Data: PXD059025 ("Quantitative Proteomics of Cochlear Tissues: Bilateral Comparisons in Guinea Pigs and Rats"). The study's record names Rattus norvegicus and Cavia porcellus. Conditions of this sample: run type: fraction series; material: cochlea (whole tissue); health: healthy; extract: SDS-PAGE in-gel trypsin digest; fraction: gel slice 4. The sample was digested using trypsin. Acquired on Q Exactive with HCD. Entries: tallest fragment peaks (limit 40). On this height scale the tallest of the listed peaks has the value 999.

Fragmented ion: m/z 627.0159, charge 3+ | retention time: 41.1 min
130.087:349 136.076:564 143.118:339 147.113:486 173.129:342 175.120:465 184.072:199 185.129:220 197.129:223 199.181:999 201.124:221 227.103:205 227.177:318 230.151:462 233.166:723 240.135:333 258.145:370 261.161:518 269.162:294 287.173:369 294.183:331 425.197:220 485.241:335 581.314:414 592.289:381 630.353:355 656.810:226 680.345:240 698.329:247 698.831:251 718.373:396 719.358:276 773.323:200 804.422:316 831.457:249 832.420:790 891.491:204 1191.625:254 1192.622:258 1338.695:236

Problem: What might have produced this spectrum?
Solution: ILGSGIFSSSVLHGMVFK - 99%

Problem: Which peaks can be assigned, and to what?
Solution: 199.181 (a2), 147.113 (y1), 581.314 (y5), 718.373 (y6), 258.145 (int LGS), 130.087 (y1-NH3), 240.135 (int LGS-H2O), 294.183 (y2), 227.177 (b2), 1192.622 (y11 iso1), 1191.625 (y11), 831.457 (y7), 1338.695 (y12), 197.129 (y3^2+), 425.197 (int HGMV)

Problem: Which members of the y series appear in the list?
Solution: y1, y2, y3, y5, y6, y7, y11 and y12.

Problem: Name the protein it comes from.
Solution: T-complex protein 1 subunit theta (CCT8, A0A286Y3B4, Cavia porcellus), residues 207 to 224.

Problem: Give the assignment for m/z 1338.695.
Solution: m/z: 1338.695 | Ion: y12 | Description: the last 12 residues (FSSSVLHGMVFK), charge 1+

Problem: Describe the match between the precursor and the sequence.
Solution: Calculated m/z: 627.0097; error: +9.9 ppm.